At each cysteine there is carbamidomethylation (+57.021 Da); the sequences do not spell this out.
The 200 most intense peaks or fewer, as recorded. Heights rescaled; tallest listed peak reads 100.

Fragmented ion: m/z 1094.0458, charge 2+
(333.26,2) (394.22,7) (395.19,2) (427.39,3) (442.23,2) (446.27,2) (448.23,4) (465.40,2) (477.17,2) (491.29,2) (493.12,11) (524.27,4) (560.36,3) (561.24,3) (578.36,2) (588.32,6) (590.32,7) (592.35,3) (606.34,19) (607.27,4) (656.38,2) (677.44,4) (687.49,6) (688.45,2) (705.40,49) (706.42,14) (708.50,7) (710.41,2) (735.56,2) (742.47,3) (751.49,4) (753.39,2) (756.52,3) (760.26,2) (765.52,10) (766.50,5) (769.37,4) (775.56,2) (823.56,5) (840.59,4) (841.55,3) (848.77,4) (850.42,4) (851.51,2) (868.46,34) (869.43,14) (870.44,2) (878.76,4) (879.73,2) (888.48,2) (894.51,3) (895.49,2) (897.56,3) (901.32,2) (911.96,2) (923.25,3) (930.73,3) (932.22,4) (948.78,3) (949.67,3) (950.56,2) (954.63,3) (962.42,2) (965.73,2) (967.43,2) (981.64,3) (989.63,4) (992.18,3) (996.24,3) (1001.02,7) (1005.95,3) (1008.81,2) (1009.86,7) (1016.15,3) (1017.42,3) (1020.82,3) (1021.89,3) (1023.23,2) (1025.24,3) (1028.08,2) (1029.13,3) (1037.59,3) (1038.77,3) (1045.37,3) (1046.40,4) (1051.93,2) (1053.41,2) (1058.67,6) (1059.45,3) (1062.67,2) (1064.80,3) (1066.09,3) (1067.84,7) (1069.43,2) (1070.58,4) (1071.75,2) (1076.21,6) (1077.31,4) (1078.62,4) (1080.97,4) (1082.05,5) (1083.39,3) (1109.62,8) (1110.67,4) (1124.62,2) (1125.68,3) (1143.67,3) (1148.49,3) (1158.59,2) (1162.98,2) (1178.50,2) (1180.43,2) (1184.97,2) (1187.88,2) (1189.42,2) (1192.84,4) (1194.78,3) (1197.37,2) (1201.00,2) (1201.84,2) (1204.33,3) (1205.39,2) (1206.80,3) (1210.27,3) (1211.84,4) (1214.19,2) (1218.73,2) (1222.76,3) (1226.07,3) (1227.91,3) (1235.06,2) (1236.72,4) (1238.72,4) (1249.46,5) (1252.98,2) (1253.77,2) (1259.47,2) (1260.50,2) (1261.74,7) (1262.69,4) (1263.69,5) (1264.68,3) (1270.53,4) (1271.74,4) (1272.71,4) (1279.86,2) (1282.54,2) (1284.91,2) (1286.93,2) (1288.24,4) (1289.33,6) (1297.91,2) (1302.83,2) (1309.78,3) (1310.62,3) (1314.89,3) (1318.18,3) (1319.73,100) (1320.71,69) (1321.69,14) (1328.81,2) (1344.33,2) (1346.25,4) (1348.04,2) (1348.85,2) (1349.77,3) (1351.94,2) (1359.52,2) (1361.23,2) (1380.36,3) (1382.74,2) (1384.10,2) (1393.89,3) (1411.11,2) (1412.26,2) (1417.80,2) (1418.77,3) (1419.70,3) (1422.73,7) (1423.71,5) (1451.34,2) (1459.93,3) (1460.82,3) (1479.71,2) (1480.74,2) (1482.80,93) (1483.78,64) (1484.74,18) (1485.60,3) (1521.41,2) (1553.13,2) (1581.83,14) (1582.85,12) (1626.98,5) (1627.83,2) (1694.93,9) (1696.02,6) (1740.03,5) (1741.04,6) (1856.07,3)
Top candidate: DYDVLVYPICALGFLDWK 99%
Modified residues: only the fixed ones; Formula: C105H151N21O28S; Theoretical neutral mass: 2186.0758 Da; Precursor error: +0.6 ppm; Explained intensity: 53%; Bond coverage: 12 of 17; Protein match: Natterin-4 (CGI_10014616, K1P329); Residues: 64-81; Protein's organism: Magallana gigas
Assigned peaks: y2 (333.26), b3 (394.22), b3 isotope (395.19), y3 (448.23), b4 (493.12), b5-H2O (588.32), b5 (606.34), b5 isotope (607.27), a6 (677.44), b6 (705.40), b6 isotope (706.42), y5 (708.50), y6 (765.52), y6 isotope (766.50), b7-H2O (850.42), b7-H2O isotope (851.51), b7 (868.46), b7 isotope (869.43), b9 (1078.62), y9 (1109.62), y9 isotope (1110.67), y10 (1222.76), b10 (1238.72), y11 (1319.73), y11 isotope (1320.71), b12 (1422.73), b12 isotope (1423.71), y12 (1482.80), y12 isotope (1483.78), y13 (1581.83), y13 isotope (1582.85), y14 (1694.93), y14 isotope (1696.02)

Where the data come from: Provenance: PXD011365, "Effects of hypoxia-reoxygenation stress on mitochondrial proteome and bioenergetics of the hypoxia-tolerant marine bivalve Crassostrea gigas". Source species: Magallana gigas. Experimental condition: material: gill mitochondria; extract: phosphoprotein-enriched mitochondrial proteins. Protease for the digest: trypsin. Fragments were measured at unit resolution, so match them within 0.5 m/z.